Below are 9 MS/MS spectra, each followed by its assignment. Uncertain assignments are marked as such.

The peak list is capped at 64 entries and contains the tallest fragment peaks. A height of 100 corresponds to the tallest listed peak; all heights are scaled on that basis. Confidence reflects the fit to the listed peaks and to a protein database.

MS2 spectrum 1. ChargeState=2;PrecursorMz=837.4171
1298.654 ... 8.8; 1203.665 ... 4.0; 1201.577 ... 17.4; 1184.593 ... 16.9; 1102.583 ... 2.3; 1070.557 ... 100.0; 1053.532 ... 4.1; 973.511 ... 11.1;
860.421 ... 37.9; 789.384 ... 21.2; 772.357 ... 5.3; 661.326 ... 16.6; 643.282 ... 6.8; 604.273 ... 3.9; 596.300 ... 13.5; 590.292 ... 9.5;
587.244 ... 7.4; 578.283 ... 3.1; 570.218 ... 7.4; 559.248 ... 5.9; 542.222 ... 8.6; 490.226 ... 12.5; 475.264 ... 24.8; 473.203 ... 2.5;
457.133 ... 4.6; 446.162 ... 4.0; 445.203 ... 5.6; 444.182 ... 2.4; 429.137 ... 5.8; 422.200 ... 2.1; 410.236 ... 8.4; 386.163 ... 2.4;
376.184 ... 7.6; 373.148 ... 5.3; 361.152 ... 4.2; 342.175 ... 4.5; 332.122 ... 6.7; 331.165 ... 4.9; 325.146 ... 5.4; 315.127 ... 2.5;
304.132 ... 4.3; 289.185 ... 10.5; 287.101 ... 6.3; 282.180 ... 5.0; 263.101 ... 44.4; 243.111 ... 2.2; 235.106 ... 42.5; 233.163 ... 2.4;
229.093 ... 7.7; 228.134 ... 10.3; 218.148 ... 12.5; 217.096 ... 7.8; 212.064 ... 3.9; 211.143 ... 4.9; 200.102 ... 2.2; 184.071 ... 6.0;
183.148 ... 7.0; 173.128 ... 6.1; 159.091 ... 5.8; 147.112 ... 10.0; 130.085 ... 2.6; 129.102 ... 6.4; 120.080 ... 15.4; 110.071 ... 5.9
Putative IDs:
1. N[+0.9840]FINNPLAQADWAAK (very high, 98%)
PTMs: deamidation on N1
Calculated mass: 1672.8209 Da
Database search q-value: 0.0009
Species: Homo sapiens
Observed mass: 1672.820 Da
Order not shown by the fragments: N1-F2
What each peak is: 120.080 (imm(F)) | 129.102 (y1-H2O) | 130.085 (y1-NH3) | 147.112 (y1) | 159.091 (imm(W)) | 183.148 (int(PL-CO)) | 200.102 (int(AQ)) | 211.143 (int(PL)) | 218.148 (y2) | 228.134 (int(IN)) | 229.093 (int(NN)) | 235.106 (a2) | 263.101 (b2) | 282.180 (int(PLA)) | 289.185 (y3) | 315.127 (int(QAD)) | 342.175 (int(INN)) | 373.148 (int(ADW)) | 376.184 (b3) | 386.163 (int(AQAD)) | 410.236 (int(PLAQ)) | 422.200 (y8-NH3^2+) | 444.182 (int(ADWA)) | 473.203 (b4-NH3) | 475.264 (y4) | 490.226 (b4) | 587.244 (b5-NH3) | 590.292 (y5) | 596.300 (int(PLAQAD)) | 604.273 (b5) | 661.326 (y6) | 772.357 (y7-NH3) | 789.384 (y7) | 860.421 (y8) | 973.511 (y9) | 1053.532 (y10-NH3) | 1070.557 (y10) | 1184.593 (y11)

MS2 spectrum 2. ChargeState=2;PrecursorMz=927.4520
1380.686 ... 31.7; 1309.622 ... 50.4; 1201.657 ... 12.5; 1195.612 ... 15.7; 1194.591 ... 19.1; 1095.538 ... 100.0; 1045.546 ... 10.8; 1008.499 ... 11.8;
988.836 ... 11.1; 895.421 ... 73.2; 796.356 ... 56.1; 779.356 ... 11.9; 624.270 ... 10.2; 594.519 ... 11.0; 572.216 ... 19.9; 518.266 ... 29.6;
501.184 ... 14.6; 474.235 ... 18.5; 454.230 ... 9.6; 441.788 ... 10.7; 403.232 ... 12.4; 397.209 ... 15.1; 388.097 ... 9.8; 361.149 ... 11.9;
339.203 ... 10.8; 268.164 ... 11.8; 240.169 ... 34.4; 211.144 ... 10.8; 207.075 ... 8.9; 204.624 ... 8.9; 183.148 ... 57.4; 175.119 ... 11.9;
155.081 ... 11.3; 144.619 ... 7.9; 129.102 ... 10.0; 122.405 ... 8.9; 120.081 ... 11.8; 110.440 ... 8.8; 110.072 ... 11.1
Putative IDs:
1. [+43.0058]-YGPIADVSIVYDQQSR (high, 90%)
PTMs: carbamylation on the N-terminus
Calculated mass: 1852.8955 Da
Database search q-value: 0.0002
Species: Homo sapiens
Observed mass: 1852.889 Da
Order not shown by the fragments: G2-P3, Y11-D12, Q13-S15
What each peak is: 155.081 (int(GP)) | 175.119 (y1) | 183.148 (int(PI-CO)) | 207.075 (b1) | 211.144 (int(PI)) | 268.164 (int(GPI)) | 339.203 (int(GPIA)) | 361.149 (b3) | 397.209 (int(PIAD)) | 474.235 (b4) | 518.266 (y4) | 796.356 (y6) | 895.421 (y7) | 1008.499 (y8) | 1095.538 (y9) | 1194.591 (y10) | 1309.622 (y11) | 1380.686 (y12)

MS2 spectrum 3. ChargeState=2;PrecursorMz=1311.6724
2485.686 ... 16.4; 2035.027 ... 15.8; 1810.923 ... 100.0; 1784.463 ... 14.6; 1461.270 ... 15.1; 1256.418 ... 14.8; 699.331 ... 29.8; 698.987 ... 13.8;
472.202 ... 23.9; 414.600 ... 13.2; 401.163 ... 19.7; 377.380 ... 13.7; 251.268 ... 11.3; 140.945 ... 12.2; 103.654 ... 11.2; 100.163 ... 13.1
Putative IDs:
1. [+43.0058]-IEDANLIPPVPDDKFQDLVDAVR (low, 40%)
Observed mass: 2621.330 Da
What each peak is: 401.163 (b3) | 472.202 (b4) | 699.331 (b6) | 1810.923 (y16)

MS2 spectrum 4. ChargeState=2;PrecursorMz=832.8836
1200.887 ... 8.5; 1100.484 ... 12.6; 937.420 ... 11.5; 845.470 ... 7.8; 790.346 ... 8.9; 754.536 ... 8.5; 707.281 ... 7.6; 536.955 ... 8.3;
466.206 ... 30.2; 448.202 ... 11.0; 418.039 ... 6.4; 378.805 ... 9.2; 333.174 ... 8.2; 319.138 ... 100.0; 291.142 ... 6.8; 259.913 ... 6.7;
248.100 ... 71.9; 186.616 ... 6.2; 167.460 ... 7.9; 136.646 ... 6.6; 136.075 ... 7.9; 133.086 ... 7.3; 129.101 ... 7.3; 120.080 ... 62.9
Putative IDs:
1. [+43.0058]-GFAFVYFENVDDAK (high, 85%)
PTMs: carbamylation on the N-terminus
Calculated mass: 1663.7518 Da
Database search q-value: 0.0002
Species: Homo sapiens
Observed mass: 1663.753 Da
Order not shown by the fragments: G1-F2, E8-V10, D12-K14
What each peak is: 120.080 (imm(F)) | 129.101 (y1-H2O) | 136.075 (imm(Y)) | 248.100 (b2) | 291.142 (a3) | 319.138 (b3) | 333.174 (y3) | 448.202 (y4) | 466.206 (b4) | 790.346 (y7) | 937.420 (y8) | 1100.484 (y9)

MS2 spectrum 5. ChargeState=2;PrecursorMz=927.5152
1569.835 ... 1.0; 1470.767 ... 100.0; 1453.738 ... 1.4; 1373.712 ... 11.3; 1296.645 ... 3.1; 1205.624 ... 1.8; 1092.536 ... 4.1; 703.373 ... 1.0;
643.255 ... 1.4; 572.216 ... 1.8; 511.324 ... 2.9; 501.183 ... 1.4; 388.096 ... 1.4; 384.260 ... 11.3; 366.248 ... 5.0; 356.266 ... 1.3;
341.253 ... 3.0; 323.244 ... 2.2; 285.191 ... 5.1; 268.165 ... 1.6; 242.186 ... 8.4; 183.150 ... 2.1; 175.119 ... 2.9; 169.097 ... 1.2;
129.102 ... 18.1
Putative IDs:
1. [+43.0058]-LKVPPAINQFTQALDR (low, 40%)
Observed mass: 1853.016 Da
What each peak is: 129.102 (a1) | 169.097 (int(PA)) | 175.119 (y1) | 268.165 (b2-NH3) | 285.191 (b2) | 356.266 (a3) | 366.248 (b3-H2O) | 384.260 (b3) | 703.373 (y6) | 1092.536 (y9) | 1205.624 (y10) | 1373.712 (y12) | 1453.738 (y13-NH3) | 1470.767 (y13) | 1569.835 (y14)

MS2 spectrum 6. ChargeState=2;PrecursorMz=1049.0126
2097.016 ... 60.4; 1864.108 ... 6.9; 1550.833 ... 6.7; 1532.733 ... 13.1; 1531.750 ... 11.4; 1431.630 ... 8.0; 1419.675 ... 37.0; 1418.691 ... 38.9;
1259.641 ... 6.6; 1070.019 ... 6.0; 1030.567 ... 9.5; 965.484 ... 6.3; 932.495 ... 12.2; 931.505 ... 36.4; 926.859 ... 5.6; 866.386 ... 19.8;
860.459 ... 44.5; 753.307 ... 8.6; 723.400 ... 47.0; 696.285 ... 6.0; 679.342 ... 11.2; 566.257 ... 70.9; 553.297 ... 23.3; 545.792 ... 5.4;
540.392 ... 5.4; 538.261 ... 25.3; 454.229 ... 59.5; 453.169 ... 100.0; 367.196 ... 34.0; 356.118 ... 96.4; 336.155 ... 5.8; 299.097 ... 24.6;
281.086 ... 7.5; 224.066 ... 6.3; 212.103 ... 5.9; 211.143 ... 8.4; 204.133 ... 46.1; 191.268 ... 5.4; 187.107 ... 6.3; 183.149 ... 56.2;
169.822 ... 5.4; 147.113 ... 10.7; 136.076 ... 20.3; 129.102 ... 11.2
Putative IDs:
1. GD[-18.0106]SGGPLLC[+57.0215]NNVAHGIVSYGK (moderate, 70%)
2. GDS[-18.0106]GGPLLC[+57.0215]NNVAHGIVSYGK (very low, 20%)
These differ only in where the modification sits.
Species: Homo sapiens
Observed mass: 2096.011 Da
What each peak is (best match): 129.102 (y1-H2O) | 136.076 (imm(Y)) | 147.113 (y1) | 183.149 (int(PL-CO)) | 187.107 (y2-NH3) | 204.133 (y2) | 211.143 (int(PL)) | 212.103 (int(GGP)) | 224.066 (b3-H2O) | 281.086 (b4-H2O) | 299.097 (b4) | 356.118 (b5) | 367.196 (y3) | 453.169 (b6) | 454.229 (y4) | 538.261 (a7) | 553.297 (y5) | 566.257 (b7) | 679.342 (b8) | 723.400 (y7) | 860.459 (y8) | 931.505 (y9) | 1030.567 (y10) | 1418.691 (y13) | 1431.630 (b15) | 1531.750 (y14) | 2097.016 (parent)

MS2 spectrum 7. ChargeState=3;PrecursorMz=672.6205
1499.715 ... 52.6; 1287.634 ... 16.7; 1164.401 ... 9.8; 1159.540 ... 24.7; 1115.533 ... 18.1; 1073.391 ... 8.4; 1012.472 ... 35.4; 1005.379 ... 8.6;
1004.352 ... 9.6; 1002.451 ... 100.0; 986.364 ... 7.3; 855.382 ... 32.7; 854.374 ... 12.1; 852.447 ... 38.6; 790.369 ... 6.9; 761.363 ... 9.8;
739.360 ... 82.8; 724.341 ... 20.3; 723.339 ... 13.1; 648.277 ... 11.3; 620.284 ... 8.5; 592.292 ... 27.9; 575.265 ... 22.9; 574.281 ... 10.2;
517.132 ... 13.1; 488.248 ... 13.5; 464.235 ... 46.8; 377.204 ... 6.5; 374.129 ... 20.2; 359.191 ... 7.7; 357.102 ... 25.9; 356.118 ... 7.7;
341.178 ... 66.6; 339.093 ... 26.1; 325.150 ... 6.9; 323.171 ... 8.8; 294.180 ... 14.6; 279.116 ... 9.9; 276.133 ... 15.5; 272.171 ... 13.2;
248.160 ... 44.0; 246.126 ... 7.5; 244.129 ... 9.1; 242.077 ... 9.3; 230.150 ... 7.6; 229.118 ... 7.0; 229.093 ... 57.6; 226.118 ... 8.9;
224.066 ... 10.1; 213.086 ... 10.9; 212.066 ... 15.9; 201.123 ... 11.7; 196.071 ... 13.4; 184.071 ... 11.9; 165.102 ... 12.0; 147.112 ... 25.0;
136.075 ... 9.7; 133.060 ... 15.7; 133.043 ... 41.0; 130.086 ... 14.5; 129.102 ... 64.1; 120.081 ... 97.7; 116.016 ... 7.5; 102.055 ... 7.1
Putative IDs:
1. N[-17.0265]GSDC[+57.0215]PDKFC[+57.0215]LFQSETK (moderate, 70%)
Observed mass: 2014.840 Da
What each peak is: 102.055 (imm(E)) | 120.081 (imm(F)) | 129.102 (y1-H2O) | 130.086 (y1-NH3) | 133.043 (imm(C(cam))) | 147.112 (y1) | 213.086 (int(PD)) | 224.066 (b3-H2O) | 230.150 (y2-H2O) | 242.077 (b3) | 244.129 (int(DK)) | 248.160 (y2) | 276.133 (int(FQ)) | 339.093 (b4-H2O) | 341.178 (int(PDK)) | 357.102 (b4) | 359.191 (y3-H2O) | 377.204 (y3) | 464.235 (y4) | 488.248 (int(PDKF)) | 517.132 (b5) | 574.281 (y5-H2O) | 575.265 (y5-NH3) | 592.292 (y5) | 648.277 (int(PDKFC[+57.0215])) | 739.360 (y6) | 761.363 (int(PDKFC[+57.0215]L)) | 852.447 (y7) | 986.364 (b9-H2O) | 1012.472 (y8) | 1159.540 (y9) | 1164.401 (b10) | 1287.634 (y10) | 1499.715 (y12)

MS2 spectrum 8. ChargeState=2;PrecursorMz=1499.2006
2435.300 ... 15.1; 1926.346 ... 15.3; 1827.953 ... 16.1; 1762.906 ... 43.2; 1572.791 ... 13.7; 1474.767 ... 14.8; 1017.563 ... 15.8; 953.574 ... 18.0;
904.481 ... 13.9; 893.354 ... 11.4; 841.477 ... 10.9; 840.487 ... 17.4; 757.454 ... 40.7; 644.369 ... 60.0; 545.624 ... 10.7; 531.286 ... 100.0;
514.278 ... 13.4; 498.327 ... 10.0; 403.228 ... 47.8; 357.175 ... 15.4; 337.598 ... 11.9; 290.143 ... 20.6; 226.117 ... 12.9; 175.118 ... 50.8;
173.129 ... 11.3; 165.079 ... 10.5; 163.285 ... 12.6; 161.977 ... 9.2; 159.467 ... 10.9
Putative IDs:
1. SISSMSENGYDPQQNLNDLM[+15.9949]LLQLDR (high, 90%)
PTMs: oxidation on M20
Calculated mass: 2996.3856 Da
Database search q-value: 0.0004
Species: Homo sapiens
Observed mass: 2996.387 Da
Order not shown by the fragments: S1-G9, Y10-D18
What each peak is: 173.129 (a2) | 175.118 (y1) | 226.117 (int(PQ)) | 290.143 (y2) | 357.175 (b4-H2O) | 403.228 (y3) | 531.286 (y4) | 644.369 (y5) | 757.454 (y6) | 840.487 (y7-CH4SO) | 893.354 (b9) | 904.481 (y7) | 953.574 (y8-CH4SO) | 1017.563 (y8)

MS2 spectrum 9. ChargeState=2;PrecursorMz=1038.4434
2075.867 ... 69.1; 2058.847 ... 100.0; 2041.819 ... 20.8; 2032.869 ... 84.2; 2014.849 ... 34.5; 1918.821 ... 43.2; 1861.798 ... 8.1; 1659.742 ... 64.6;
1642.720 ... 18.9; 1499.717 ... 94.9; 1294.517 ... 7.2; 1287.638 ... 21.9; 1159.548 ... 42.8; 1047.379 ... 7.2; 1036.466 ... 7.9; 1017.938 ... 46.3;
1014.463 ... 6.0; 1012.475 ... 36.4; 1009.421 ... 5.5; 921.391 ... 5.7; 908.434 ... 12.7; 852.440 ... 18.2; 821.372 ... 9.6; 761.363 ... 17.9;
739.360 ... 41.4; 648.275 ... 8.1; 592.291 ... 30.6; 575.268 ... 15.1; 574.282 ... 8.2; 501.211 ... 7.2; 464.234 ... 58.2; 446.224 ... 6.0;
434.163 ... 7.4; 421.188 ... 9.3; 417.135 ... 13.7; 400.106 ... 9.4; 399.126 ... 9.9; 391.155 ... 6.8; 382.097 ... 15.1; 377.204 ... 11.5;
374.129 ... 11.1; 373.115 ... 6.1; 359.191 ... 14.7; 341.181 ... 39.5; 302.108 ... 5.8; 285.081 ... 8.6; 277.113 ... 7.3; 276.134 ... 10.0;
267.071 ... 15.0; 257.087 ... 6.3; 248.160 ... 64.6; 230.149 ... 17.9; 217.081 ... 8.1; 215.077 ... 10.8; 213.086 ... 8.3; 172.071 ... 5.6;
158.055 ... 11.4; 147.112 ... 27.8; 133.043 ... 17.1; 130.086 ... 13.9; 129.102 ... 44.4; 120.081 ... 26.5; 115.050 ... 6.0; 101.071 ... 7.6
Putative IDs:
1. [+43.0058]-NGSDC[+57.0215]PDKFC[+57.0215]LFQSETK (high, 90%)
PTMs: carbamylation on the N-terminus, carbamidomethylation on C5 and carbamidomethylation on C10
Calculated mass: 2074.8724 Da
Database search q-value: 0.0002
Species: Homo sapiens
Observed mass: 2074.872 Da
Order not shown by the fragments: P6-D7
What each peak is: 101.071 (imm(Q)) | 120.081 (imm(F)) | 129.102 (y1-H2O) | 130.086 (y1-NH3) | 133.043 (imm(C(cam))) | 147.112 (y1) | 158.055 (b1) | 213.086 (int(PD)) | 215.077 (b2) | 217.081 (int(SE)) | 230.149 (y2-H2O) | 248.160 (y2) | 276.134 (int(FQ)) | 285.081 (b3-NH3) | 302.108 (b3) | 341.181 (int(PDK)) | 359.191 (y3-H2O) | 373.115 (int(DC[+57.0215]P)) | 377.204 (y3) | 399.126 (b4-H2O) | 400.106 (b4-NH3) | 417.135 (b4) | 421.188 (int(FC[+57.0215]L)) | 446.224 (y4-H2O) | 464.234 (y4) | 501.211 (int(C[+57.0215]PDK)) | 574.282 (y5-H2O) | 575.268 (y5-NH3) | 592.291 (y5) | 648.275 (int(PDKFC[+57.0215])) | 739.360 (y6) | 761.363 (int(PDKFC[+57.0215]L)) | 821.372 (y13-H2O^2+) | 852.440 (y7) | 1012.475 (y8) | 1047.379 (b9-NH3) | 1159.548 (y9) | 1287.638 (y10) | 1499.717 (y12) | 1642.720 (y13-NH3) | 1659.742 (y13) | 1861.798 (y15) | 1918.821 (y16) | 2075.867 (parent)

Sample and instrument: Organism(s): Homo sapiens. Digestion enzyme: trypsin. Spectrometer: Q Exactive. The peak lists were processed by MaxQuant, which moves fragments of known charge to their 1+ m/z.